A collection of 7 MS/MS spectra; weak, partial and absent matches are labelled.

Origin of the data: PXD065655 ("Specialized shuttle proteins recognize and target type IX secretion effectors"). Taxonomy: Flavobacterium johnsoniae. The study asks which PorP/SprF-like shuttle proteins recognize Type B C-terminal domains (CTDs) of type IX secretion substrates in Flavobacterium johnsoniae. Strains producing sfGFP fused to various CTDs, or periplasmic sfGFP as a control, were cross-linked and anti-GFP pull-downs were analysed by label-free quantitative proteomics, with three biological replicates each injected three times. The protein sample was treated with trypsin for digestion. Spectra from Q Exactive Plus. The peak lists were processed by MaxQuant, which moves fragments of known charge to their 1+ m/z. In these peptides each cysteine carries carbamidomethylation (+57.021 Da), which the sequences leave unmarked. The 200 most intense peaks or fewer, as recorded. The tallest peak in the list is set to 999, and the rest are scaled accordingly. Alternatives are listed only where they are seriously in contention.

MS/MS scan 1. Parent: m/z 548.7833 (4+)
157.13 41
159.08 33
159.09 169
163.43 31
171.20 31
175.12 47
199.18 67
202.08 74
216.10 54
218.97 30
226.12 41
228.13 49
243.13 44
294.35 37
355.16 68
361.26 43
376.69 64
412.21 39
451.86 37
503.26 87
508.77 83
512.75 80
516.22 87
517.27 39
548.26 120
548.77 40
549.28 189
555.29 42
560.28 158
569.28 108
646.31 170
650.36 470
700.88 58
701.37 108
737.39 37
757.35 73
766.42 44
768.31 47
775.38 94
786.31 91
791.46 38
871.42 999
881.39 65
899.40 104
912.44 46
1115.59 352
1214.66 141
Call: IPFADHIAASNALPQEDINR, 90%
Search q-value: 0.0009
Explained peaks: 175.12 is y1, 355.16 is internal PQE, 503.26 is b10-H2O 2+, 517.27 is y4, 560.28 is b11-H2O 2+, 569.28 is b11 2+, 646.31 is y5, 757.35 is y6-NH3, 871.42 is y7

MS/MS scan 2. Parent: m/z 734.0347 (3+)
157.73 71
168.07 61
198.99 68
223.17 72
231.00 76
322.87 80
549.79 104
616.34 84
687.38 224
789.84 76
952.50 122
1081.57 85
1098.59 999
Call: GVITDSDGM[Oxidation]PLPGASVAVQGGQK, 60% / none of these, 40%
Explained peaks: 549.79 is y12 2+, 616.34 is y6, 687.38 is y7, 1081.57 is y12-NH3, 1098.59 is y12

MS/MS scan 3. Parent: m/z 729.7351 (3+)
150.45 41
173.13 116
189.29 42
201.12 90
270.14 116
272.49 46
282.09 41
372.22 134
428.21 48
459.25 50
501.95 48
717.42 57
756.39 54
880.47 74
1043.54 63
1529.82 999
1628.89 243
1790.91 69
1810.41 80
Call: ISSLGTVPDFDKIEIISPQK, 90%
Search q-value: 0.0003
Explained peaks: 173.13 is a2, 201.12 is b2, 270.14 is b3-H2O, 372.22 is y3, 459.25 is y4, 756.39 is y13-H2O 2+, 1529.82 is y13, 1628.89 is y14

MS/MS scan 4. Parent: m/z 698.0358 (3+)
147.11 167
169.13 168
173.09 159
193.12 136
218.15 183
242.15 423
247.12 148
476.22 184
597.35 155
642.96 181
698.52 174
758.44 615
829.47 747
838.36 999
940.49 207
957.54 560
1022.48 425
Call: DADKGTSYLAIQAAQDLIAK, 90%
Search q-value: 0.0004
Explained peaks: 147.11 is y1, 218.15 is y2, 242.15 is internal IQ, 476.22 is b9 2+, 758.44 is y7, 829.47 is y8, 838.36 is b8, 957.54 is y9, 1022.48 is b10

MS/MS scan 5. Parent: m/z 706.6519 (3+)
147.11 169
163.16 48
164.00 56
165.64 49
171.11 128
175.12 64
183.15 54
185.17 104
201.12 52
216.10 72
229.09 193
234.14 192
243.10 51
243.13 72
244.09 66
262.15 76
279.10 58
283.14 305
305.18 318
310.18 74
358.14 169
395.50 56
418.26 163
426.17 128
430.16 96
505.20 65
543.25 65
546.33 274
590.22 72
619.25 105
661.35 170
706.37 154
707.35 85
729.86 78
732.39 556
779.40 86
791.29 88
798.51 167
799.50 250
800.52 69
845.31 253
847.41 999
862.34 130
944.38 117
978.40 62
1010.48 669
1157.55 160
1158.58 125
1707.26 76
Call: NNEFNGDAVFYDADGAIASK, 99%
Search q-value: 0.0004
Explained peaks: 147.11 is y1, 171.11 is internal AV, 201.12 is y4-NH3 2+, 216.10 is internal NE-CO, 229.09 is b2, 234.14 is y2, 244.09 is internal NE, 279.10 is internal YD, 305.18 is y3, 358.14 is b3, 418.26 is y4, 426.17 is internal FYD, 505.20 is b4, 546.33 is y6, 619.25 is b5, 661.35 is y7, 732.39 is y8, 791.29 is b7, 845.31 is b8-NH3, 847.41 is y9, 862.34 is b8, 1010.48 is y10, 1157.55 is y11

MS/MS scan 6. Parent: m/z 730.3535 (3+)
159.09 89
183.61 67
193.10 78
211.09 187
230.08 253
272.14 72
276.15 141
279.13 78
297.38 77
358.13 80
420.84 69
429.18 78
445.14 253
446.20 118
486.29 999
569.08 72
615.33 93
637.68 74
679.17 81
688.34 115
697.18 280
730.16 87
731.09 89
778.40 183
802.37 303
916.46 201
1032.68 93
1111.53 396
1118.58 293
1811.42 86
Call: INAM[Oxidation]IENIYGEFYEPLEK, 90%
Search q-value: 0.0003
Explained peaks: 276.15 is y2, 429.18 is b4-NH3, 446.20 is b4, 486.29 is y4, 615.33 is y5, 778.40 is y6, 802.37 is b7, 1111.53 is y9

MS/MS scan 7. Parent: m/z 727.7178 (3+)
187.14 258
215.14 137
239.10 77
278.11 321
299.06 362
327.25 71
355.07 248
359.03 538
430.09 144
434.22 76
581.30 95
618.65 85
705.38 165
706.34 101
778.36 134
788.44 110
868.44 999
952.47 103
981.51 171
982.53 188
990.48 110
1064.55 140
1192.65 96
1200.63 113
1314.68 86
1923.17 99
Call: LSKDDFLNGPLIYNTTIEK, 90%
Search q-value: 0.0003
Explained peaks: 705.38 is y6, 706.34 is b6, 868.44 is y7, 981.51 is y8, 990.48 is b9, 1200.63 is b11